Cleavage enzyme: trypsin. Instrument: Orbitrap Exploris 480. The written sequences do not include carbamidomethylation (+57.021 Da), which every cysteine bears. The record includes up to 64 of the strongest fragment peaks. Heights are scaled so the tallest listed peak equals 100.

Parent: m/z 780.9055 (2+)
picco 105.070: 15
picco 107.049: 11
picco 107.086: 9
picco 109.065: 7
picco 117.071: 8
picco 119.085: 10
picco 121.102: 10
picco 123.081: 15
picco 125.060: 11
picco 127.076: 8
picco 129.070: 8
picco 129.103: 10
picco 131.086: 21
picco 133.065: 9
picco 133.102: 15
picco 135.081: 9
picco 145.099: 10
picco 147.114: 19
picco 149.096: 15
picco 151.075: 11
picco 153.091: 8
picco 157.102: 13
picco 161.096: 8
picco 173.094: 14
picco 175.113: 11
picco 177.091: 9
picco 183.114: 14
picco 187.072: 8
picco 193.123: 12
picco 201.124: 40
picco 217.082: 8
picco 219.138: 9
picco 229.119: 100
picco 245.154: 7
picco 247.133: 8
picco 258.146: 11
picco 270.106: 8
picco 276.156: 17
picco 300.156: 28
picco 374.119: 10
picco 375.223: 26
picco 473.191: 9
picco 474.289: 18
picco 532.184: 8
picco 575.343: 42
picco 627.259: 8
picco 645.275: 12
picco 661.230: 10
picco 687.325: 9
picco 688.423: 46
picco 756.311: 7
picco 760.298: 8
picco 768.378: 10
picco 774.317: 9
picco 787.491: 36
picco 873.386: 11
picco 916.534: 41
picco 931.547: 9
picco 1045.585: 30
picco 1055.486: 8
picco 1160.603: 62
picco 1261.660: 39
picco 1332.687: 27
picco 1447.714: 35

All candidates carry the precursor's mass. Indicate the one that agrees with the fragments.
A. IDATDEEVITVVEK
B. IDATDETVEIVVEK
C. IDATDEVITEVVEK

Candidate A.

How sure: high
Peak assignments:
| m/z | ion |
|---|---|
| 129.103 | y1-H2O |
| 145.099 | internal AT-CO |
| 147.114 | y1 |
| 173.094 | internal AT |
| 187.072 | internal DA |
| 201.124 | a2 |
| 217.082 | internal TD |
| 229.119 | b2 |
| 258.146 | y2-H2O |
| 276.156 | y2 |
| 300.156 | b3 |
| 374.119 | internal DEE |
| 375.223 | y3 |
| 473.191 | internal DEEV |
| 474.289 | y4 |
| 575.343 | y5 |
| 627.259 | b6-H2O |
| 645.275 | b6 |
| 688.423 | y6 |
| 756.311 | b7-H2O |
| 774.317 | b7 |
| 787.491 | y7 |
| 873.386 | b8 |
| 916.534 | y8 |
| 1045.585 | y9 |
| 1160.603 | y10 |
| 1261.660 | y11 |
| 1332.687 | y12 |
| 1447.714 | y13 |